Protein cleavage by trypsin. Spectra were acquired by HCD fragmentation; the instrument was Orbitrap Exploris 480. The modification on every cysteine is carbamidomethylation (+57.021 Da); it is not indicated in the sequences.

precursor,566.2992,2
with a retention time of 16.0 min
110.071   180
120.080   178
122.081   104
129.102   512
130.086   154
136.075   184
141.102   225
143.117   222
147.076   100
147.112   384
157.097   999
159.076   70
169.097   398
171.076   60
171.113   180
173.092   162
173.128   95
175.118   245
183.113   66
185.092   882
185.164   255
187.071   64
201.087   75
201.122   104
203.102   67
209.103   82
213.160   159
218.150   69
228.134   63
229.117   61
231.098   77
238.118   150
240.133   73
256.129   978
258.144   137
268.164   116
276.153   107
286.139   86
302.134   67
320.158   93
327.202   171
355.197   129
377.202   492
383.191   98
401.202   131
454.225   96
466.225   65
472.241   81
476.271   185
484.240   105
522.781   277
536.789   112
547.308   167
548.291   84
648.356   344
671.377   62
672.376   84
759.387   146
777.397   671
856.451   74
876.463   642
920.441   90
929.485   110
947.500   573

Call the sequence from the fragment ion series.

The uncharged mass of the precursor at m/z 566.2992 (2+) is 1130.584 Da.

y series from the C-terminal end, starting value H2O + H+ (19.018):
y1 147.112: +128.094 = K
y2 276.153: +129.041 = E
y3 377.202: +101.049 = T
y4 476.271: +99.069 = V
y5 547.308: +71.037 = A
y6 648.356: +101.048 = T
y7 777.397: +129.041 = E
y8 876.463: +99.066 = V
y9 947.500: +71.037 = A
How far from the last y ion to MH+? 184.09 = a gap (could be P + S, in either order)

b ions, from the N-terminus, starting at a proton (1.007):
b2 185.092: +184.085 = a gap (could be P + S, in either order)
b3 256.129: +71.037 = A
b4 355.197: +99.068 = V
b5 484.240: +129.043 = E

Reading, N- to C-terminus: <gap 184.085>AVETAVTEK (unresolved stretches are given as masses).

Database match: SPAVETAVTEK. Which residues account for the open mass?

The gap of 184.085 is SP, calculated 184.085.
The whole peptide comes to 1130.582 Da, against 1130.584 measured.

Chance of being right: 0.99
Peak annotations:
* 129.102 = y1-H2O+
* 130.086 = y1-NH3+
* 141.102 = int PA-CO
* 143.117 = int AV-CO
* 147.112 = y1+
* 157.097 = a2+
* 169.097 = int PA
* 171.113 = int AV
* 173.092 = int TA
* 173.128 = int VT-CO
* 183.113 = int VT-H2O
* 185.092 = b2+
* 201.122 = int VT
* 203.102 = int ET-CO
* 228.134 = a3+
* 229.117 = int VE
* 231.098 = int ET
* 238.118 = b3-H2O+
* 256.129 = b3+
* 258.144 = y2-H2O+
* 268.164 = int PAV
* 276.153 = y2+
* 302.134 = int ETA
* 327.202 = a4+
* 355.197 = b4+
* 377.202 = y3+
* 401.202 = int AVET
* 466.225 = b5-H2O+
* 476.271 = y4+
* 484.240 = b5+
* 522.781 = y10++
* 547.308 = y5+
* 648.356 = y6+
* 759.387 = y7-H2O+
* 777.397 = y7+
* 876.463 = y8+
* 929.485 = y9-H2O+
* 947.500 = y9+